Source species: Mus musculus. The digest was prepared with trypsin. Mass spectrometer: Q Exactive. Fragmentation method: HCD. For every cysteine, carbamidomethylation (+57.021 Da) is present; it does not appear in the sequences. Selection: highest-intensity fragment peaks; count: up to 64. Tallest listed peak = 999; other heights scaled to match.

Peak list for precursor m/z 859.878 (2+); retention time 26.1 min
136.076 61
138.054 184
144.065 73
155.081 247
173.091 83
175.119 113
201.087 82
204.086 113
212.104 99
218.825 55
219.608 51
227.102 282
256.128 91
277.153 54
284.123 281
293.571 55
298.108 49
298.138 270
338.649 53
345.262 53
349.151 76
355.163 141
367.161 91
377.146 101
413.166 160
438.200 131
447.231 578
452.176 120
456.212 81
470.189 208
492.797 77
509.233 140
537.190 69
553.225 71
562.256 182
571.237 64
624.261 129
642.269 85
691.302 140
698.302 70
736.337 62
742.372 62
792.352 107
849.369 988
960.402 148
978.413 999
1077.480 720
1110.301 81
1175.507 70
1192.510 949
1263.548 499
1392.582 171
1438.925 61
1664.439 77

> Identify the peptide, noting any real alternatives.
ATGPEADVEGTEDGSQR
Confidence in the match: firm

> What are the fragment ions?
175.119: y(1)
447.231: y(4)
562.256: y(5)
691.302: y(6)
792.352: y(7)
849.369: y(8)
978.413: y(9)
1077.480: y(10)
1192.510: y(11)
1263.548: y(12)
1392.582: y(13)
173.091: b(2)
456.212: b(5)
642.269: b(7)
960.402: y(9)-H2O
155.081: b(2)-H2O
212.104: b(3)-H2O
438.200: b(5)-H2O
509.233: b(6)-H2O
624.261: b(7)-H2O
201.087: internal EA
227.102: internal PE
256.128: internal TGP
284.123: internal GPE
298.138: internal PEA
355.163: internal GPEA
413.166: internal PEAD

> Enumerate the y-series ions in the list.
y1, y4, y5, y6, y7, y8, y9, y10, y11, y12 and y13.

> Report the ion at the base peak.
That's y(9) at m/z 978.413, in other words the last 9 residues (EGTEDGSQR), charge 1+.

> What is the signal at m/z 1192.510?
m/z 1192.510 corresponds to y(11), i.e. the last 11 residues (DVEGTEDGSQR), charge 1+.

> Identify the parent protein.
Angiopoietin-related protein 2 (Angptl2, Q9R045), residues 20 to 36.